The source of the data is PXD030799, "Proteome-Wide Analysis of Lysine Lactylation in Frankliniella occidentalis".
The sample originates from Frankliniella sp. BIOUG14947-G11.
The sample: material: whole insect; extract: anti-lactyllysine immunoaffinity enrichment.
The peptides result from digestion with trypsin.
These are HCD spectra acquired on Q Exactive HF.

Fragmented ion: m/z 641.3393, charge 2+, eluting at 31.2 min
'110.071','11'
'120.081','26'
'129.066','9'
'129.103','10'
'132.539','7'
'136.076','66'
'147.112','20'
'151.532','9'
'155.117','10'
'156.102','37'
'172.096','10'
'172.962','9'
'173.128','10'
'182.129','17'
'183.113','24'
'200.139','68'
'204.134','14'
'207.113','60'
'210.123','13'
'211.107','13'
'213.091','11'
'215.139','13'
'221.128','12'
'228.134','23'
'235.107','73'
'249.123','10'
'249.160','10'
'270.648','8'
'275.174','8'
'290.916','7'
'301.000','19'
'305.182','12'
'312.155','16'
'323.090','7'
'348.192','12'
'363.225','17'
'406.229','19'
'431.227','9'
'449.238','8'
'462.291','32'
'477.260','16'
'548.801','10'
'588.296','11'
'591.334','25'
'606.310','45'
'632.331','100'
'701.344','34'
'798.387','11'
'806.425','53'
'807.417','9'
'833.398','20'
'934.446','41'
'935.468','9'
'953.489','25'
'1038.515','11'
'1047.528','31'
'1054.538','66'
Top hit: QVTFK[+72.0211]EATTGK (90%)
PTMs: lactylation on K5
Molecular formula: C56H92N14O20
Mass error: +2.2 ppm
Matched intensity: 46%
Bond coverage: 8 of 10
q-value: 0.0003
Protein match: Elongation factor 1-alpha 2 (LOC113215592, A0A9C6XDZ3)
Protein positions: 414-424
Labelled peaks:
120.081,immonium F
129.103,y1-H2O
147.112,y1
200.139,a2
204.134,y2
210.123,b2-H2O
211.107,b2-NH3
221.128,internal TF-CO
228.134,b2
249.123,internal TF
305.182,y3
312.155,b3-NH3
348.192,internal FK[+72.0211]
406.229,y4
431.227,internal TFK[+72.0211]-H2O
449.238,internal TFK[+72.0211]
588.296,y6-H2O
606.310,y6
632.331,prec-H2O++
806.425,y7
953.489,y8
1054.538,y9